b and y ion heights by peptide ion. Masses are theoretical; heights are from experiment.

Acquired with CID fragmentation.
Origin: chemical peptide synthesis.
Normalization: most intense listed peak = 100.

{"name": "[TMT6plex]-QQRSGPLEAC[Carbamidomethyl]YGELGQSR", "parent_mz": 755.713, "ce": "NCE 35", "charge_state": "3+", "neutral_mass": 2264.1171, "peak_mz": [262.151,321.698,358.229,365.214,390.210,393.725,442.251,447.231,486.287,498.793,560.315,563.314,570.759,598.833,635.280,642.388,678.848,689.358,691.822,729.421,740.348,746.379,760.380,768.859,786.442,788.891,853.412,883.495,890.426,909.442,938.465,954.455,996.579,1002.494,1046.010,1069.473,1125.621,1140.510,1196.658,1269.553,1356.689,1536.711,1623.743], "intensity": [2,6,6,3,2,3,6,14,6,14,47,65,2,12,5,5,48,11,8,18,5,33,9,3,3,29,100,3,5,42,21,14,6,24,17,20,8,30,3,8,3,2,2], "ion": ["y2","b3++","b1","b4++","y3","b5++","b6++","y4","b2","b7++","y5","b8++","y10++","b9++","y11++","b3","b10++","y6","y12++","b4","y13++","y7","b11++","y14++","b5","b12++","b13++","b6","y16++","y8","b15++","y17++","b7","b16++","b17++","y9","b8","y10","b9","y11","b10","y14","y15"]}

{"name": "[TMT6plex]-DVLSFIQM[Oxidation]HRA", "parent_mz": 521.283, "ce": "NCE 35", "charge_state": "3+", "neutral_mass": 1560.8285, "peak_mz": [246.156,265.629,329.658,345.197,383.215,386.200,444.266,459.734,503.250,530.250,557.350,644.382,658.309,658.847,771.393,791.450,904.534,1032.593], "intensity": [8,4,6,17,33,29,19,10,8,35,17,29,100,33,21,94,19,6], "ion": ["y2","y4++","y5++","b1","y3","y6++","b2","y7++","y8++","y4","b3","b4","y5","b9++","y6","b5","b6","b7"]}

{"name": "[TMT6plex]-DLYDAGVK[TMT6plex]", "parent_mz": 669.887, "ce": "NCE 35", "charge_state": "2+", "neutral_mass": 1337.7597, "peak_mz": [345.197,376.276,458.281,475.344,532.366,603.403,621.345,718.430,736.371,807.409,864.430,881.493,963.498,994.577], "intensity": [28,20,14,5,17,100,15,18,96,11,10,18,14,15], "ion": ["b1","y1","b2","y2","y3","y4","b3","y5","b4","b5","b6","y6","b7","y7"]}

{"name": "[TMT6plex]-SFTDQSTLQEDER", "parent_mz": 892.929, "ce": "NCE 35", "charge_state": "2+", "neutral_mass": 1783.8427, "peak_mz": [304.162,317.202,419.188,464.271,489.230,548.231,565.318,676.290,680.345,789.374,808.404,895.436,977.453,996.484,1105.512,1109.568,1220.539,1237.626,1321.587,1366.669,1468.655,1481.696,1610.738], "intensity": [38,5,4,7,1,4,7,5,100,6,14,2,11,8,61,10,8,10,7,11,8,55,9], "ion": ["y2","b1","y3","b2","y8++","y4","b3","y5","b4","y6","b5","b6","y8","b7","y9","b8","y10","b9","y11","b10","y12","b11","b12"]}

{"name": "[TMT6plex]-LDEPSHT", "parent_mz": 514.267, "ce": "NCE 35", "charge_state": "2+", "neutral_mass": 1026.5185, "peak_mz": [257.124,285.630,343.254,344.156,441.209,454.737,458.281,570.252,587.324,684.377,685.279,771.409,908.468], "intensity": [21,2,5,9,83,100,92,27,74,10,6,90,2], "ion": ["y2","y5++","b1","y3","y4","b6++","b2","y5","b3","b4","y6","b5","b6"]}

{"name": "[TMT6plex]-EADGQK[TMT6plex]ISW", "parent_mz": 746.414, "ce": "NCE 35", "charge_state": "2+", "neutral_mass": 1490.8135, "peak_mz": [359.213,430.250,445.768,474.279,531.793,544.311,545.277,567.311,600.853,602.298,730.357,762.471,947.551,1062.578,1133.615], "intensity": [13,8,1,5,4,44,100,1,62,30,12,6,41,4,6], "ion": ["b1","b2","y5++","y6++","y7++","b6++","b3","y8++","b7++","b4","b5","y4","y6","y7","y8"]}

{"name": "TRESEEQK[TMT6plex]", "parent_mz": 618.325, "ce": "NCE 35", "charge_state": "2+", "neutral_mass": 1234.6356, "peak_mz": [258.156,376.276,387.199,425.229,430.691,474.231,489.751,504.334,567.801,603.273,633.377,732.316,762.419,849.452,860.374,978.494], "intensity": [12,75,11,2,3,6,2,100,19,92,80,56,25,45,16,55], "ion": ["b2","y1","b3","y5++","b7++","b4","y6++","y2","y7++","b5","y3","b6","y4","y5","b7","y6"]}

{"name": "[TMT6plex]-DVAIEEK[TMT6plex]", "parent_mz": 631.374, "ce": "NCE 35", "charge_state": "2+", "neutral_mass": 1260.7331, "peak_mz": [345.197,376.276,444.266,459.279,505.318,515.303,634.361,747.445,757.429,818.482,886.472,917.551], "intensity": [75,59,47,1,63,100,3,48,55,77,39,55], "ion": ["b1","y1","b2","y6++","y2","b3","y3","y4","b5","y5","b6","y6"]}

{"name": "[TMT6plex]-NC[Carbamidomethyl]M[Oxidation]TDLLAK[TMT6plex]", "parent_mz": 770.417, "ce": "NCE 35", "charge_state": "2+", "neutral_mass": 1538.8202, "peak_mz": [344.213,376.276,445.281,447.313,504.244,560.397,651.279,673.481,752.327,788.508,867.354,889.556,980.438,1036.591,1093.522,1164.559,1196.622], "intensity": [8,28,3,25,8,18,2,100,6,11,61,8,13,4,16,22,8], "ion": ["b1","y1","y6++","y2","b2","y3","b3","y4","b4","y5","b5","y6","b6","y7","b7","b8","y8"]}

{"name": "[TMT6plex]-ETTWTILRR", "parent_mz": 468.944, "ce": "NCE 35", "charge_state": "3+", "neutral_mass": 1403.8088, "peak_mz": [166.114,175.119,222.656,279.198,329.722,331.220,359.213,422.761,444.304,460.260,473.285,523.809,557.388,561.308,615.856,658.436,747.387,844.515,848.435,961.519,1074.603], "intensity": [1,48,3,9,21,12,9,13,38,23,1,27,21,52,100,14,19,1,19,7,6], "ion": ["y2++","y1","y3++","y4++","y5++","y2","b1","y6++","y3","b2","y7++","y8++","y4","b3","b8++","y5","b4","y6","b5","b6","b7"]}

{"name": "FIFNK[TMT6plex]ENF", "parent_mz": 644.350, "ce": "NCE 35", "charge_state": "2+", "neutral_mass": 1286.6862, "peak_mz": [261.160,280.129,408.228,409.172,440.268,504.789,514.274,522.271,561.811,570.816,766.430,879.529,880.473,1008.572,1027.541], "intensity": [5,4,3,4,15,7,27,4,100,34,5,10,16,11,11], "ion": ["b2","y2","b3","y3","b5++","b6++","y6++","b4","b7++","y7++","y4","b5","y5","b6","y6"]}